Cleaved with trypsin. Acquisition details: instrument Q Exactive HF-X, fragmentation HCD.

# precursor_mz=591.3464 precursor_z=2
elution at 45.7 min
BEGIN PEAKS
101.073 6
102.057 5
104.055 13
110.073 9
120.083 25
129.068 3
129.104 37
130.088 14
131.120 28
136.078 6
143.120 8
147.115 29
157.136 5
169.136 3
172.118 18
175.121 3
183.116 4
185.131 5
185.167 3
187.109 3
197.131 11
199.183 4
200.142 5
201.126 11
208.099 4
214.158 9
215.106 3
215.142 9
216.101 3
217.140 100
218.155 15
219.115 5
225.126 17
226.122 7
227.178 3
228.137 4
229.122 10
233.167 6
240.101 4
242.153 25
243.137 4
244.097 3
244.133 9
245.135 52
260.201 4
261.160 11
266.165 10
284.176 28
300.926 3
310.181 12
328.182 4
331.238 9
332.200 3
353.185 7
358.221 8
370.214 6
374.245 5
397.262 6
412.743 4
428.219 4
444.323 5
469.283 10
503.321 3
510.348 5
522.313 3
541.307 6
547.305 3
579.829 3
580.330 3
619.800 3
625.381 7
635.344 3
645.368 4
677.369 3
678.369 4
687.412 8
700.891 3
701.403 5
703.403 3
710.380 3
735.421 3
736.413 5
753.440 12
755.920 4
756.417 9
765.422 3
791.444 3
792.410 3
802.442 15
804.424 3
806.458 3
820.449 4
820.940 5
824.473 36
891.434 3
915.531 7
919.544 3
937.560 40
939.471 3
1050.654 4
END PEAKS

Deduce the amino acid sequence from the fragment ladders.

From precursor m/z 591.3464 and charge 2+, the neutral mass comes to 1180.678 Da.

y ladder, starting at 19.018 for water plus a proton, read from the C-terminus:
y1 147.115: +128.097 = K
y2 284.176: +137.061 = H
y3 397.262: +113.086 = L/I
y4 510.348: +113.086 = L/I
y5 625.381: +115.033 = D
y6 753.440: +128.059 = Q
y7 824.473: +71.033 = A
y8 937.560: +113.087 = L/I
y9 1050.654: +113.094 = L/I
From the final y ion to the full peptide (MH+): 131.03 = M

b series, read from the N-terminus, beginning at a proton (1.007):
b2 245.135: +244.128 = possibly F + P, or L/I + M
b3 358.221: +113.086 = L/I

The assignment is MIIAQDLIHK, and calculation gives its mass as 1180.664 Da. Caveat: nothing in these steps tells L from I.

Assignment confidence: 0.99
Fragment annotation:
147.115  y1
284.176  y2
397.262  y3
510.348  y4
625.381  y5
753.440  y6
824.473  y7
412.743  y7++
937.560  y8
469.283  y8++
1050.654  y9
245.135  b2
358.221  b3
129.104  y1-H2O
130.088  y1-NH3
266.165  y2-H2O
735.421  y6-H2O
736.413  y6-NH3
806.458  y7-H2O
919.544  y8-H2O
217.140  a2
157.136  internal IA-CO
185.131  internal IA
199.183  internal II-CO
201.126  internal DL-CO
216.101  internal QD-CO
227.178  internal II
229.122  internal DL
244.097  internal QD
428.219  internal IAQD
101.073  immonium Q
104.055  immonium M
110.073  immonium H
Looks chimeric with: LQQLEDKLNNELLAK [z=3] - y2 218.155, b2 242.153, y3 331.238, b3 370.214, y4 444.323, y6 687.412